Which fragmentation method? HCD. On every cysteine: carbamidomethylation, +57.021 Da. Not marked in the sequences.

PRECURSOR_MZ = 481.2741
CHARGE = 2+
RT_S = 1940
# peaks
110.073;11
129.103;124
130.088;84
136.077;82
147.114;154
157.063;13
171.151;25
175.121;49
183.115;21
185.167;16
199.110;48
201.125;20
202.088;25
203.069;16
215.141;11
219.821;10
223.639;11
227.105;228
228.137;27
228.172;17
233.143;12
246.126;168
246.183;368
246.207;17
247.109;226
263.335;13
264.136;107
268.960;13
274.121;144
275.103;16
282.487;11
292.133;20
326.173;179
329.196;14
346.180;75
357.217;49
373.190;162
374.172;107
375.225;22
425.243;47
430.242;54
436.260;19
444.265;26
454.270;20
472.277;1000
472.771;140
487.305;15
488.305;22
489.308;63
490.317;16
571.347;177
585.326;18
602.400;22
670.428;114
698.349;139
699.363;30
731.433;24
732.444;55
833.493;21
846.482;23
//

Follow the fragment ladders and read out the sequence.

The uncharged mass of the precursor at m/z 481.2741 (2+) is 960.534 Da.

y series, C-terminal residue first, counted from water plus a proton (19.018):
y1 147.114: +128.096 = K
y2 246.183: +99.069 = V
y3 375.225: +129.042 = E
y4 472.277: +97.052 = P
y5 571.347: +99.070 = V
y6 670.428: +99.081 = V
y7 833.493: +163.065 = Y
The last y ion falls 128.05 short of MH+, which corresponds to Q

Peptide matched to the spectrum: QYVVPEVK, computed mass 960.528 Da.

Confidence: 0.99
Annotation: [(129.103, "y1-H2O"), (130.088, "y1-NH3"), (136.077, "imm Y"), (147.114, "y1"), (199.110, "int PE-CO"), (227.105, "int PE"), (228.172, "y2-H2O"), (246.183, "y2"), (264.136, "a2"), (274.121, "b2-H2O"), (275.103, "b2-NH3"), (292.133, "b2"), (326.173, "int VPE"), (357.217, "y3-H2O"), (373.190, "b3-H2O"), (374.172, "b3-NH3"), (375.225, "y3"), (425.243, "int VVPE"), (454.270, "y4-H2O"), (472.277, "y4"), (472.771, "prec-NH3^2"), (571.347, "y5"), (670.428, "y6"), (698.349, "b6-H2O"), (833.493, "y7")]